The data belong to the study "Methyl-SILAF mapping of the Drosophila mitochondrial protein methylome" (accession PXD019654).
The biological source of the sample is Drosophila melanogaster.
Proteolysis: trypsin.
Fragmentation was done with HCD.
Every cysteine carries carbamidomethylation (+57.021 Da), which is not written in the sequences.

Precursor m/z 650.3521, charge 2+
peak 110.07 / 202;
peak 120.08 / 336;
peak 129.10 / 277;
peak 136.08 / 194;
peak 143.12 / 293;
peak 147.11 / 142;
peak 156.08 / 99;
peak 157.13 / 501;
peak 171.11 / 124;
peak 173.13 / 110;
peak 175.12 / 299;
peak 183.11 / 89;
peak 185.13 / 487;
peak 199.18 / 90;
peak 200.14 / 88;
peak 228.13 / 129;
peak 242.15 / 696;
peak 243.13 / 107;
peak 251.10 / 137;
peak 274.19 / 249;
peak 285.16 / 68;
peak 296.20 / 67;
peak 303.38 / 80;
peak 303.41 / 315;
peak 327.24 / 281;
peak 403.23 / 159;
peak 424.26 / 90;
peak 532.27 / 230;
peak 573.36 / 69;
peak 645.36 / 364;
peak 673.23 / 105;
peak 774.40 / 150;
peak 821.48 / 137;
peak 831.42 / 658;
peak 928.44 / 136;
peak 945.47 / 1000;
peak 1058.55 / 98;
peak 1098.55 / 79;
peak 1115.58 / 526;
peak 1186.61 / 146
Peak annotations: {"y1": 175.12, "y2": 274.19, "y3": 403.23, "y4": 532.27, "y5": 645.36, "y6": 774.40, "y7": 831.42, "y8": 945.47, "y9": 1058.55, "y10": 1115.58, "y11": 1186.61, "b2": 185.13, "b3": 242.15, "y8-17": 928.44, "y10-17": 1098.55, "a2": 157.13, "internal-GL-28": 143.12, "internal-GL": 171.11, "internal-LN-28": 200.14, "internal-LN": 228.13, "internal-EL": 243.13, "internal-GLN": 285.16}
Leading candidate: LAGLNGELEEVR [0.99]
Monoisotopic mass: 1298.6830 Da; Intensity explained: 70%; Bonds covered: 11 of 11; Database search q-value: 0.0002; Taxon: Drosophila melanogaster